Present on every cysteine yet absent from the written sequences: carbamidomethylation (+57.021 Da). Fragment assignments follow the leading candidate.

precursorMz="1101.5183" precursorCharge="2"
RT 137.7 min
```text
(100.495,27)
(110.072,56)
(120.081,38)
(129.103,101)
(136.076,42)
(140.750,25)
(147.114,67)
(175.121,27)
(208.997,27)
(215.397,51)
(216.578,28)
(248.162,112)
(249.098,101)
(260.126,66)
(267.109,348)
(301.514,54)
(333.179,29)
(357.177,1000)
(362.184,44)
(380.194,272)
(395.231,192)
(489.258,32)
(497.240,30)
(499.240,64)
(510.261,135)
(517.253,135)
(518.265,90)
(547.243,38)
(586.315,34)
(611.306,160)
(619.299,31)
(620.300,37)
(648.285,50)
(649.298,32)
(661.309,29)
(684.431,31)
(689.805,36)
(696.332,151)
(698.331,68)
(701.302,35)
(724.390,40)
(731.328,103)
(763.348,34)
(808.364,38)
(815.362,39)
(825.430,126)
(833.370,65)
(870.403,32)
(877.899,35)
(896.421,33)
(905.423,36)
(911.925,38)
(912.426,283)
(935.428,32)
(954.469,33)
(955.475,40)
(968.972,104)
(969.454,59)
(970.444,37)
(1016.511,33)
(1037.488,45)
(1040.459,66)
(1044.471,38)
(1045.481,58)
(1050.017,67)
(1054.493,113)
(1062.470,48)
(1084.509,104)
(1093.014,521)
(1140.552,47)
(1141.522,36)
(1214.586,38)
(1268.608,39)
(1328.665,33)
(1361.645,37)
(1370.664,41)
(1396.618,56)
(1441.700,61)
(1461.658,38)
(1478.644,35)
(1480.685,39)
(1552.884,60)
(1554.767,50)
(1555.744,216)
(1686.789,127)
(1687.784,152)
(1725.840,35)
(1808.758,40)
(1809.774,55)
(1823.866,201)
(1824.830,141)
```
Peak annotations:
y1: 147.114
y2: 248.162
y3: 395.231
y4: 510.261
y5: 611.306
y6: 724.390
y7: 825.430
y8: 954.469
y9: 1140.552
y10: 1268.608
y13: 1554.767
y15^2+: 911.925
b2: 267.109
b3: 380.194
b4: 517.253
b5: 648.285
b7: 833.370
b9: 1062.470
b12: 1478.644
y1-H2O: 129.103
b2-H2O: 249.098
b3-H2O: 362.184
b4-H2O: 499.240
b7-H2O: 815.362
b9-H2O: 1044.471
b12-NH3^2+: 731.328
a4: 489.258
a5: 620.300
prec-NH3^2+: 1093.014
Imm-H: 110.072
Imm-F: 120.081
y8 M+1: 955.475
Leading candidate: EHIHMNATQWETLTDFTK
Reliability: firm, 99%
Mods: none; Chemical formula: C97H144N26O31S; Calculated monoisotopic mass: 2201.0212 Da; Matched intensity: 41%; Precursor neutral mass: 2201.022 Da

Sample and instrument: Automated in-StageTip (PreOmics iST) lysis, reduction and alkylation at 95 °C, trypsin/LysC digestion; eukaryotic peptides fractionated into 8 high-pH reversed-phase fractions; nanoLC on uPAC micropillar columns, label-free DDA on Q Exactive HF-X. The sample: organism: Gallus gallus; fraction: high-pH fraction 7. The enzyme used for digestion was trypsin. The method of fragmentation was HCD.